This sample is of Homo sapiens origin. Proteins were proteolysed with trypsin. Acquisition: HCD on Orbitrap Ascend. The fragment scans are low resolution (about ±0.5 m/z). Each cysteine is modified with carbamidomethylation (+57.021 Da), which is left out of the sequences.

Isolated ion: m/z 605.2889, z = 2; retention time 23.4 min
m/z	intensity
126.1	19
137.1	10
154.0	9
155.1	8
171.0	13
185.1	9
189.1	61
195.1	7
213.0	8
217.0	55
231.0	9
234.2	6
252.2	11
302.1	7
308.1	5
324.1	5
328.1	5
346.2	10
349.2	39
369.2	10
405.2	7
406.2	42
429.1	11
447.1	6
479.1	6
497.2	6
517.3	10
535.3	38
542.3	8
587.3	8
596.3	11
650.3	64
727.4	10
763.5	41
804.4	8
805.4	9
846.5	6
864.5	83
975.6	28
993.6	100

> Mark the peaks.
252.2 y2 | 349.2 y3 | 406.2 y4 | 535.3 y5 | 650.3 y6 | 763.5 y7 | 864.5 y8 | 993.6 y9 | 497.2 y9^2 | 217.0 b2 | 346.2 b3 | 447.1 b4 | 804.4 b7 | 137.1 y1-H2O | 234.2 y2-H2O | 517.3 y5-H2O | 846.5 y8-H2O | 975.6 y9-H2O | 328.1 b3-H2O | 429.1 b4-H2O | 542.3 b5-H2O | 189.1 a2 | 596.3 parent-H2O^2

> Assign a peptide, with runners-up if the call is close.
SEETLDEGPPK[+8.0142]
Probability: 99%

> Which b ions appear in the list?
b2, b3, b4 and b7.

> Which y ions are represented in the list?
y2, y3, y4, y5, y6, y7, y8 and y9.

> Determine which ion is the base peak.
Ion y9 is the peak at m/z 993.6: the last 9 residues (ETLDEGPPK), charge 1+.

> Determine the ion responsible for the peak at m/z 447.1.
The signal at m/z 447.1 corresponds to b4, namely the first 4 residues (SEET), charge 1+.